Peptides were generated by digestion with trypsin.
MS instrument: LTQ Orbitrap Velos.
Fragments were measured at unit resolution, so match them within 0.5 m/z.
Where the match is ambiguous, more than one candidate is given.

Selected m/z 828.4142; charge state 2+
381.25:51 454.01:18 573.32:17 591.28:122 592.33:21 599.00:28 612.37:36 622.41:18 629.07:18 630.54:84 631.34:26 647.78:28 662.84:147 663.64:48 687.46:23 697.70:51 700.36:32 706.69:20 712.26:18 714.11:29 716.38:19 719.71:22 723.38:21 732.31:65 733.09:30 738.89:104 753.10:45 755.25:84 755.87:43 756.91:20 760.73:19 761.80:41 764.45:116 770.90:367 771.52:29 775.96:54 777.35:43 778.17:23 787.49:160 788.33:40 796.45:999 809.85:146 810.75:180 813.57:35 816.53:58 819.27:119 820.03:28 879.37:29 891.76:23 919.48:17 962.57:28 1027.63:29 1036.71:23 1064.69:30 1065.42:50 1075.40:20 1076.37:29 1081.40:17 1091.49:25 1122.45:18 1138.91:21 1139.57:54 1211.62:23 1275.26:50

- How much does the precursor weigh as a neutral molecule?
  The m/z less the proton mass (1.00728), all multiplied by 2, is 1654.814 Da.

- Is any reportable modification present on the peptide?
  Yes. The peptide carries the following: oxidation on M7 and carbamidomethylation on C8.

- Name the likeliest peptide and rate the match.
  DSEGKLM(+15.99)C(+57.02)KPIFSK, probability 0.99

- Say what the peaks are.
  {"y3": 381.25, "y5": 591.28, "y5 M+1": 592.33, "b6-H2O": 612.37, "b6": 630.54, "b6 M+1": 631.34, "y11++": 662.84, "b13++": 755.25, "y13++": 770.90, "b7": 777.35, "b7 M+1": 778.17, "prec-H2O++": 819.27, "y7": 879.37, "b9": 1065.42, "y9": 1139.57}